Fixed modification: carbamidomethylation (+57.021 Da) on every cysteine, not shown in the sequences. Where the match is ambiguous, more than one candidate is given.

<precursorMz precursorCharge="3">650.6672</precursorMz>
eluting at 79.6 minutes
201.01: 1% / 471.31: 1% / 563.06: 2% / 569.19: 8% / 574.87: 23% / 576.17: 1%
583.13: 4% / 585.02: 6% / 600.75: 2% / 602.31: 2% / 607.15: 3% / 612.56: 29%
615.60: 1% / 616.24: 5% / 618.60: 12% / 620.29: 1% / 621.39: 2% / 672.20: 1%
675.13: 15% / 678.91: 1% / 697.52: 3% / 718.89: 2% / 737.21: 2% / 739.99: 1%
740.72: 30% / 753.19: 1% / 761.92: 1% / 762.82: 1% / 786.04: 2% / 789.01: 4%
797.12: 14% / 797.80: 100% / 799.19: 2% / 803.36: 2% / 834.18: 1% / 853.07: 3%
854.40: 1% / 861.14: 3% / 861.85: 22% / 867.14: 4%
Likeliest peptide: DLKNMIAAAREAREQYA (fairly high)
Elemental formula: C82H136N26O27S | Calculated mass: 1948.9789 Da | Bond coverage: 7 of 16 | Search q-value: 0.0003 | Source protein: Probable 5-methyltetrahydropteroyltriglutamate--homocysteine methyltransferase (met26, Q9UT19) | Position in protein: 748-764 | Measured neutral mass: 1948.980 Da | Residues whose order the peaks leave open: A8-A17
Explained peaks: y10^2+ at 583.13 | y11^2+ at 618.60 | y12^2+ at 675.13 | y13^2+ at 740.72 | y14^2+ at 797.80 | y15^2+ at 861.85 | y15^3+ at 574.87 | y16^3+ at 612.56 | b5 at 602.31

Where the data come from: Taxon: Schizosaccharomyces pombe OY26. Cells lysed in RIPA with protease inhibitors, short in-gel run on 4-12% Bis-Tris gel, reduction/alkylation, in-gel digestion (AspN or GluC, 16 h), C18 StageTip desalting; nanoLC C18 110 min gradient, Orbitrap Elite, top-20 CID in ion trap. Recorded for this sample: strain: oy26; material: whole cell lysate; extract: in-gel digest with AspN. Digest: Asp-N. The instrument in this experiment was LTQ Orbitrap Elite; ions were fragmented by CID. Expect fragment mass errors of up to 0.5 m/z.